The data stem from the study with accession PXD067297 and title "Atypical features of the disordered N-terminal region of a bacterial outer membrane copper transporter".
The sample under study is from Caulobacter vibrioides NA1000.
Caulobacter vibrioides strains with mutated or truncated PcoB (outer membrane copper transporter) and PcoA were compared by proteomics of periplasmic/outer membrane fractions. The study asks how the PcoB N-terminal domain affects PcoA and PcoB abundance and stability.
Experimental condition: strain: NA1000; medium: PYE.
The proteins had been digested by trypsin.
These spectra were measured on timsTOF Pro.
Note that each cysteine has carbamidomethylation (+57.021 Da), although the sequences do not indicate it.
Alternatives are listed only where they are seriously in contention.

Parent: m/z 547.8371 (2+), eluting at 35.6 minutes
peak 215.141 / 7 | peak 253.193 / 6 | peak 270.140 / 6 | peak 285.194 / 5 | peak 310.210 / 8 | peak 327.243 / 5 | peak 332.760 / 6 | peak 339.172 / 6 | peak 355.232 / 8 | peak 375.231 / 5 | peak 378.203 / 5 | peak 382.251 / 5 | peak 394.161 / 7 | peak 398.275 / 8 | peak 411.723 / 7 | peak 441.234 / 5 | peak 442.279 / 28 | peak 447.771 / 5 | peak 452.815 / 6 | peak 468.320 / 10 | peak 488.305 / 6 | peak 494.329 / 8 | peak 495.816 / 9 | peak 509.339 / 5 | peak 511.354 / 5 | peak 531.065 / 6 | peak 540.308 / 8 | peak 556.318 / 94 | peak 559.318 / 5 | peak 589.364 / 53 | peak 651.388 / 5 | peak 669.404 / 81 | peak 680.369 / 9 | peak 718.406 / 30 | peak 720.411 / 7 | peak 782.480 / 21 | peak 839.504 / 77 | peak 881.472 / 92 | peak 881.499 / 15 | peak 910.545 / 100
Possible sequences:
* AIAGLLNPVAR | 0.99
PTMs: none; Precursor neutral mass: 1093.660 Da; Residues whose order the peaks leave open: A1-I2, P8-R11
Fragment matches: y4 (442.279), y5 (556.318), y6 (669.404), y7 (782.480), y8 (839.504), y9 (910.545), internal IAGL (355.232)
Apparently also in the isolation window: TLYETLLSR, charge 2, m/z 548.31; its peaks: y3 (375.231), b3 (378.203), y5 (589.364), y6 (718.406), y7 (881.472)